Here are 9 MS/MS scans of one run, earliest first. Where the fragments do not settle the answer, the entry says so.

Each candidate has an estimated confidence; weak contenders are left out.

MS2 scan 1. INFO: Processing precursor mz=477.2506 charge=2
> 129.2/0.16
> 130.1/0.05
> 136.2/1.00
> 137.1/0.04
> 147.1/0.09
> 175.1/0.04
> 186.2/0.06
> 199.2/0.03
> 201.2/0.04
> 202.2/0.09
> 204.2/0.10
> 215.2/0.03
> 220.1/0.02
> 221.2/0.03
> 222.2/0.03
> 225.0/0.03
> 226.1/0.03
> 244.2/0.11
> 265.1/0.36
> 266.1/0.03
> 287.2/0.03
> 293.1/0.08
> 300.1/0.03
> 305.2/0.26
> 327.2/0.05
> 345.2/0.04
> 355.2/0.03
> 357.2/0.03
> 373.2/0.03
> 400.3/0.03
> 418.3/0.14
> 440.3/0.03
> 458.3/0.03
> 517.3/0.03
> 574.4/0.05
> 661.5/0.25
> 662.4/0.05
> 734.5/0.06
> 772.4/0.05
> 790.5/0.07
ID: YESGVLTGK, probability 99%
Modifications: none | Precursor error: +0.1 ppm | Bonds covered: 8 of 8 | Protein match: Glutamate dehydrogenase (MSMEI_5292, I7GFB9) | Residues whose order the peaks leave open: none
Annotation: 147.1: y1; 204.2: y2; 305.2: y3; 418.3: y4; 517.3: y5; 574.4: y6; 661.5: y7; 790.5: y8; 293.1: b2; 129.2: y1-H2O; 186.2: y2-H2O; 287.2: y3-H2O; 400.3: y4-H2O; 772.4: y8-H2O; 265.1: a2; 662.4: y7 isotope

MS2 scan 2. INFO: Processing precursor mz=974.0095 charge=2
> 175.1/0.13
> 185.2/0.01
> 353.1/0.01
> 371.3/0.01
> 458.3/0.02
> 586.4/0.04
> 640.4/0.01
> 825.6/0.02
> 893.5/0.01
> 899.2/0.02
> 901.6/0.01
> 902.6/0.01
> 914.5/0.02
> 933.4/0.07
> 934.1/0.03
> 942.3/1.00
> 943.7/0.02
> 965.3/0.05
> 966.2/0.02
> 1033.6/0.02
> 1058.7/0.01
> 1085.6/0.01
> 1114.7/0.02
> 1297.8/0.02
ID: LVSAIAGGRPM[+15.9949]YEKPADR, probability 90%
Modifications: oxidation on M11 | Precursor error: +0.0 ppm | Bonds covered: 5 of 17 | Protein match: Fatty acid synthase (MSMEI_4637, I7GCU8) | Residues whose order the peaks leave open: L1-A4, I5-R9, P10-E13, P15-D17
Annotation: 175.1: y1; 458.3: y4; 586.4: y5; 371.3: b4; 825.6: b9; 185.2: a2; 965.3: precursor-H2O++

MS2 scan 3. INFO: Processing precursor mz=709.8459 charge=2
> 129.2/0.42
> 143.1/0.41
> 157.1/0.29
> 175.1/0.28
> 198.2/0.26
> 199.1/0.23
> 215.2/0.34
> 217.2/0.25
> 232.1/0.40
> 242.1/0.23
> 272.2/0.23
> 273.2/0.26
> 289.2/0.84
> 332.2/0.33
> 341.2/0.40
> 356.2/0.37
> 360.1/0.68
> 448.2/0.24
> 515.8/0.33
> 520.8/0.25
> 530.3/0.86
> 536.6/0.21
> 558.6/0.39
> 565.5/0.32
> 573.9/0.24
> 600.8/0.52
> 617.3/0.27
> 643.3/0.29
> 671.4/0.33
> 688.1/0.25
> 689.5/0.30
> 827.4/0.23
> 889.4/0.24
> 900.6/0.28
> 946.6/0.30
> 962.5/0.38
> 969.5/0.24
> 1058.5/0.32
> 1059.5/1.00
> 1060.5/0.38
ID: AC[+57.0215]GAIGPHEHLGVT, probability 99%
Modifications: carbamidomethylation on C2 | Precursor error: +0.0 ppm | Bonds covered: 7 of 13 | Residues whose order the peaks leave open: A1-C2, P7-H10, L11-G12, V13-T14
Annotation: 889.4: y8; 946.6: y9; 1059.5: y10; 232.1: b2; 289.2: b3; 360.1: b4; 530.3: b6; 515.8: b10++; 600.8: b12++; 332.2: a4; 1060.5: y10 isotope

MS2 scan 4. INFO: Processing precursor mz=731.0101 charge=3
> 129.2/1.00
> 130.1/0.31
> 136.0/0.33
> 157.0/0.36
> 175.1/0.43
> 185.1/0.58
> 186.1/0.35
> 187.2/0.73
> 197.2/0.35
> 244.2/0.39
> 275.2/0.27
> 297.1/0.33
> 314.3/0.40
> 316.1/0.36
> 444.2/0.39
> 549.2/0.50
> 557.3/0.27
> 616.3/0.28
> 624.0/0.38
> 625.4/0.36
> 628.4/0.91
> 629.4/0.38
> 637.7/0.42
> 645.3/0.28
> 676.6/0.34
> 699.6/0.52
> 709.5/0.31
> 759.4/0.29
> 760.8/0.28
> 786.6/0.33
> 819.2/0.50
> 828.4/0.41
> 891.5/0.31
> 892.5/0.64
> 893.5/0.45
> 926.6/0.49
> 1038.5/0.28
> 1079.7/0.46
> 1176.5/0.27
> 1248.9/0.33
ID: KDEAIAMQGQEVYDRYM[+15.9949]K, probability 70%; KDEAIAM[+15.9949]QGQEVYDRYMK, probability 20%
Protein match: Methoxy mycolic acid synthase 1 (MSMEG_0913, A0QQX8)
Annotation, taking the likeliest candidate: 891.5: y6; 244.2: b2; 187.2: b3++; 444.2: b4; 557.3: b5; 628.4: b6; 759.4: b7; 129.2: y1-H2O; 136.0: immonium Y; 629.4: b6 isotope

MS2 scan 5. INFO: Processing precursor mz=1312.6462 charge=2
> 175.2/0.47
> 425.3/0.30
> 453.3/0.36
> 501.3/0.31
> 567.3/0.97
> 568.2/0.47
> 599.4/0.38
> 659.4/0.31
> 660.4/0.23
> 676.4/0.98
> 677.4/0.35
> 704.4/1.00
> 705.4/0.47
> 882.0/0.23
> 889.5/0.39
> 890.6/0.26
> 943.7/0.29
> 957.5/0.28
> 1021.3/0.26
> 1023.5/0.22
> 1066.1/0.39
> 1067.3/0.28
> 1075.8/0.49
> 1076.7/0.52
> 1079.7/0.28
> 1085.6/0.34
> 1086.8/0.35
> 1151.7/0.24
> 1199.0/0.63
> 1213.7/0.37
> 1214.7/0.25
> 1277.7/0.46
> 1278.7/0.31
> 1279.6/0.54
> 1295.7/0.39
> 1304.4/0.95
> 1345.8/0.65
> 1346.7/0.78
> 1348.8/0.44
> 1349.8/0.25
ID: VESHNHPSYVEPYQGAATGVGGIVR, probability 90%
Modifications: none | Precursor error: -0.0 ppm | Bonds covered: 8 of 24 | Protein match: Phosphoribosylformylglycinamidine synthase subunit PurL (purL, I7GEW9) | Residues whose order the peaks leave open: V1-H4, P7-E11, P12-Y13, G15-V20, G21-V24
Annotation: 175.2: y1; 501.3: y5; 957.5: y11; 1085.6: y12; 1345.8: y14; 1086.8: y21++; 453.3: b4; 567.3: b5; 704.4: b6; 1279.6: b11; 425.3: a4; 676.4: a6; 1023.5: a9; 568.2: b5 isotope; 705.4: b6 isotope

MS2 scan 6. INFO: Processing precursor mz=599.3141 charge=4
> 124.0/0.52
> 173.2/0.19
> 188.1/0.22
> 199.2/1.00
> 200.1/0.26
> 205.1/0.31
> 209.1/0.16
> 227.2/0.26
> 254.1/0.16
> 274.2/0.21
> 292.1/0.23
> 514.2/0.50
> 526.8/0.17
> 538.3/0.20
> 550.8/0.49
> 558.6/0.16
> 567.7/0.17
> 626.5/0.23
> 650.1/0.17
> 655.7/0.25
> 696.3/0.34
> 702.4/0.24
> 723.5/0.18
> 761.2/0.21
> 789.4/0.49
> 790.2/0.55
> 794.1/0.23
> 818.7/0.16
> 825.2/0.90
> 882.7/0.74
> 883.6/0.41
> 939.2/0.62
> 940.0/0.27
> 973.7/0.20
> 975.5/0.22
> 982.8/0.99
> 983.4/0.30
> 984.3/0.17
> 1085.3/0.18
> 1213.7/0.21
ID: LLGM[+15.9949]SLDAGGHLTHGFRPNISGK, probability 90%
Modifications: oxidation on M4 | Precursor error: -0.0 ppm | Bonds covered: 8 of 22 | Protein match: Serine hydroxymethyltransferase (glyA, A0R2V7) | Residues whose order the peaks leave open: G3-M4, S5-L6, G9-L12, T13-H14, G15-I20, S21-K23
Annotation: 975.5: y9; 1213.7: y11; 789.4: y15++; 526.8: y15+++; 825.2: y16++; 550.8: y16+++; 882.7: y17++; 982.8: y19++; 227.2: b2; 702.4: b20+++; 274.2: y3-NH3; 973.7: y19-H2O++; 209.1: b2-H2O; 199.2: a2; 626.5: y18+++ or b18+++; 655.7: y19+++ or y12-NH3++; 723.5: y21+++ or y13-H2O++; 761.2: y14++ or y22+++; 939.2: y18++ or b18++

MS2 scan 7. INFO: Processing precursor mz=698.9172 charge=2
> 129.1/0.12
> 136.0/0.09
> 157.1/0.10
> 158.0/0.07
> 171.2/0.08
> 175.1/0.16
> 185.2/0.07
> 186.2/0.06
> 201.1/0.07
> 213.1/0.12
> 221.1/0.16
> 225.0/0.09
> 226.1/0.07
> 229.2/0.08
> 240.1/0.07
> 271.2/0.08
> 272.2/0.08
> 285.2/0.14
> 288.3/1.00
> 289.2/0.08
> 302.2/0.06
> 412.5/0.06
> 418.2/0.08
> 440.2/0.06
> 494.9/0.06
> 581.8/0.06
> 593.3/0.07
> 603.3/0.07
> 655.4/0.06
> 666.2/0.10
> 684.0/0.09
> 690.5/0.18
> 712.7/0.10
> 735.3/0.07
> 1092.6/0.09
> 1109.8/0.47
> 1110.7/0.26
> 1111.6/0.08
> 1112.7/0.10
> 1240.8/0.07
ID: RQPLLIVSSDLR, probability 90%
Modifications: none | Precursor error: +0.0 ppm | Bonds covered: 4 of 11 | Protein match: Phosphoglycerate mutase (MSMEI_4467, I7GCI6) | Residues whose order the peaks leave open: P3-D10
Annotation: 175.1: y1; 288.3: y2; 1112.7: y10; 1240.8: y11; 285.2: b2; 1109.8: b10; 157.1: y1-H2O; 271.2: y2-NH3; 1092.6: b10-NH3; 129.1: a1; 1110.7: b10 isotope

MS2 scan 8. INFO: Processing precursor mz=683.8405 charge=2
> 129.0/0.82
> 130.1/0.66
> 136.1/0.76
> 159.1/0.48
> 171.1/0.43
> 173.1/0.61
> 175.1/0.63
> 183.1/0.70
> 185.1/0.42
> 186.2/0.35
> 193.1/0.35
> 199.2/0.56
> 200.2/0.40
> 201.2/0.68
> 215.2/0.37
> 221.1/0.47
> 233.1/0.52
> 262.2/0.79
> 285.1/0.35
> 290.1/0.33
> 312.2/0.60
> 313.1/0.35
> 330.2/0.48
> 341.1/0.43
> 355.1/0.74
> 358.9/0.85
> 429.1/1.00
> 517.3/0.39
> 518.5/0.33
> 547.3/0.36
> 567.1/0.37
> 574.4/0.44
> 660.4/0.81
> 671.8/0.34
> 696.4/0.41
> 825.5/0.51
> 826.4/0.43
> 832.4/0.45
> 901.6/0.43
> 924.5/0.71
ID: ISELVEEFESGK, probability 99%
Modifications: none | Precursor error: +0.1 ppm | Bonds covered: 6 of 11 | Protein match: Leucine--tRNA ligase (leuS, A0R7H5) | Residues whose order the peaks leave open: I1-S2, F8-K12
Annotation: 567.1: y5; 696.4: y6; 825.5: y7; 924.5: y8; 201.2: b2; 330.2: b3; 183.1: b2-H2O; 312.2: b3-H2O; 173.1: a2

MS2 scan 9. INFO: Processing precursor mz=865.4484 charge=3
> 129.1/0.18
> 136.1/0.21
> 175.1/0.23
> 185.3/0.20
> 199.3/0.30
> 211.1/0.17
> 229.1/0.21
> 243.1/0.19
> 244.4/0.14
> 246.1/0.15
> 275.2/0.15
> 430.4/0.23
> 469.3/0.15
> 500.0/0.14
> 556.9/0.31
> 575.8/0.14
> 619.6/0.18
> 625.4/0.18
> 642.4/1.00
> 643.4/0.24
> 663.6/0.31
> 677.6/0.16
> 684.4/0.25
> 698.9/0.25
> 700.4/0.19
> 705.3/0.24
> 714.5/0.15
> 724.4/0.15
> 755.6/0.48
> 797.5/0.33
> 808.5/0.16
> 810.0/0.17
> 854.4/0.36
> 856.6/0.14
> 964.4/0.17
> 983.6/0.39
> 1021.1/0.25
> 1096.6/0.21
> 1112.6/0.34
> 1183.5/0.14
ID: LSLGHTSTEADVDTALEVLPAAVER, probability 90%
Modifications: none | Precursor error: -0.1 ppm | Bonds covered: 9 of 24 | Residues whose order the peaks leave open: L1-T8, E9-D11, V12-D13, A15-L16, P20-E24
Annotation: 175.1: y1; 642.4: y6; 755.6: y7; 854.4: y8; 983.6: y9; 797.5: b8; 556.9: b11++; 663.6: b13++; 714.5: b14++; 625.4: y6-NH3; 705.3: b14-H2O++; 1096.6: y10 or b22++; 1112.6: b11 or y21++; 643.4: y6 isotope

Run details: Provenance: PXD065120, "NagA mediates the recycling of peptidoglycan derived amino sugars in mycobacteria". Organism of origin: Mycolicibacterium smegmatis. Sample conditions: material: whole cells; medium: Middlebrook 7H9; time: mid-exponential phase (OD600 0.8); genotype: wild type. Proteolysis: trypsin. The instrument used was Orbitrap Fusion. Fragments were measured at unit resolution, so match them within 0.5 m/z.